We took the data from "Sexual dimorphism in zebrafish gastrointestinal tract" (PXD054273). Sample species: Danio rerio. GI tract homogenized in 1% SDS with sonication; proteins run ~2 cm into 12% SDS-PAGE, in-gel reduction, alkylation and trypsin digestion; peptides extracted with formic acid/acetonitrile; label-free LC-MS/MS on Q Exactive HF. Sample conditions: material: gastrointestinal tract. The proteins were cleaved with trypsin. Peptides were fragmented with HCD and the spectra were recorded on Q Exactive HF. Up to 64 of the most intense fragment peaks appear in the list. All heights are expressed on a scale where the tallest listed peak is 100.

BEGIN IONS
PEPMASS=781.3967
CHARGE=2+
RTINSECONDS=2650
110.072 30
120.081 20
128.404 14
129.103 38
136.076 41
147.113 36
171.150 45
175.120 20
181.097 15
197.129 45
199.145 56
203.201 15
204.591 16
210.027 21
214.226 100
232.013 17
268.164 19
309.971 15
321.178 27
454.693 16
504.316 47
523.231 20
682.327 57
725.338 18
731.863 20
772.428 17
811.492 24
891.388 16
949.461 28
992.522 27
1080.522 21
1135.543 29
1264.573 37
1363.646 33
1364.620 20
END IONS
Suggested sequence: VVVEWELRDDSSK
Confidence in the match: very strong
Mass error: +0.3 ppm; Explained intensity: 36%; Bonds covered: 6 of 12
Ion assignments:
m/z 129.103: y(1)-H2O
m/z 147.113: y(1)
m/z 171.150: a(2)
m/z 199.145: b(2)
m/z 321.178: y(3)
m/z 682.327: y(11)²⁺
m/z 731.863: y(12)²⁺
m/z 949.461: y(8)
m/z 1135.543: y(9)
m/z 1363.646: y(11)